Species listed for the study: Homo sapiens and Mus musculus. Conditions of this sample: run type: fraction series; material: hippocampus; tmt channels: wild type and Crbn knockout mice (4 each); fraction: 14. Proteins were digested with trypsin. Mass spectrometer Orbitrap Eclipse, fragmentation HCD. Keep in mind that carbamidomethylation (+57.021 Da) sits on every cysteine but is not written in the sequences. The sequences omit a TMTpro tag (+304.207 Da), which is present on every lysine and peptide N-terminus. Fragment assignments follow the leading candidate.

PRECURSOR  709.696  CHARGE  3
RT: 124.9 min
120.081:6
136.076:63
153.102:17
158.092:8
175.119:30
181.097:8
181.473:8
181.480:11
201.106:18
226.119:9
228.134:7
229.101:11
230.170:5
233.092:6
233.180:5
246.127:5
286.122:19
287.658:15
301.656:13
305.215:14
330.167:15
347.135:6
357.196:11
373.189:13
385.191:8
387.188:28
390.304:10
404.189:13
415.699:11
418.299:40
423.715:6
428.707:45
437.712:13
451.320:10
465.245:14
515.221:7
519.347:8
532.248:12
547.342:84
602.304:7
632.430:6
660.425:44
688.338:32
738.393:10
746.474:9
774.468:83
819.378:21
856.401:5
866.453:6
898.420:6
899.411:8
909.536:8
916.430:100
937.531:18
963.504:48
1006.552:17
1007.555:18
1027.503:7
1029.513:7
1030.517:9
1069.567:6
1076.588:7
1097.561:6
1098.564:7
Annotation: y1 (175.119), y4 (404.189), y5 (532.248), y7 (688.338), y8 (819.378), y9 (916.430), y10 (1029.513), b1 (418.299), b2 (547.342), b3 (660.425), b4 (774.468), b5 (937.531), b6 (1097.561), y1-NH3 (158.092), y5-NH3 (515.221), y9-H2O (898.420), y9-NH3 (899.411), a1 (390.304), a2 (519.347), a3 (632.430), a4 (746.474), a5 (909.536), a6 (1069.567), internal-PM-CO (201.106), internal-LN (228.134), internal-PM (229.101), internal-PMG (286.122), internal-PMGV (385.191), Imm-Y (136.076), intact tag (305.215), y10 isotope (1030.517), b6 isotope (1098.564)
Ranking:
1) LELNYCIPMGVQGGDR via the M+1 peak - highly likely
2) CHGNTLLPQFLGM[+15.9949]YR - less likely
Another sequence also explains some of the peaks.
Calculated monoisotopic mass: 2125.0621 Da
Explained intensity: 64%
Bonds covered: 12 of 15